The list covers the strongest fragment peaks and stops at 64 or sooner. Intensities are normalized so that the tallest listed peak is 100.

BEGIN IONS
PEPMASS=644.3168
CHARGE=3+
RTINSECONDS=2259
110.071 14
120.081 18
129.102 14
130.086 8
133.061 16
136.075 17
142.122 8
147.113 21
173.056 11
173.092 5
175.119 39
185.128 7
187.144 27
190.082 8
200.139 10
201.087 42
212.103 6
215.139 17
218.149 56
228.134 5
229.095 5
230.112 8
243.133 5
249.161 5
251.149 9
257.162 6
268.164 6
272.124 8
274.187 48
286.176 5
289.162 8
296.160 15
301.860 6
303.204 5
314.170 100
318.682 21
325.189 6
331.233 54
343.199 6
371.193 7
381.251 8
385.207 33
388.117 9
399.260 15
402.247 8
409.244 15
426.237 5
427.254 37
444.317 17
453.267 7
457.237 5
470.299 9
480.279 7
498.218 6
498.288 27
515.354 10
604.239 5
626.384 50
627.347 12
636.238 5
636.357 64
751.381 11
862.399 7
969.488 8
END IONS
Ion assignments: y1 +R (175.119) | y2 +N (289.162) | y3 +I (402.247) | y5 +PH (636.357) | y5(2+) (318.682) | y6 +D (751.381) | y8 +FA (969.488) | b2 +LT (215.139) | b3 +Q (343.199) | b3-18 (325.189) | b4-18 (426.237) | a2 (187.144) | imm(H) (110.071) | imm(F) (120.081)
Match: LTQTLEEM[+15.9949]FADPHINR - 0.99
Modifications: oxidation on M8
Elemental formula: C83H131N23O28S
Calculated mass: 1929.9255 Da
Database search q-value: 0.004
Neutral mass: 1929.929 Da

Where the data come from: Protease for the digest: trypsin. MS2 spectra: HCD, acquired on Q Exactive.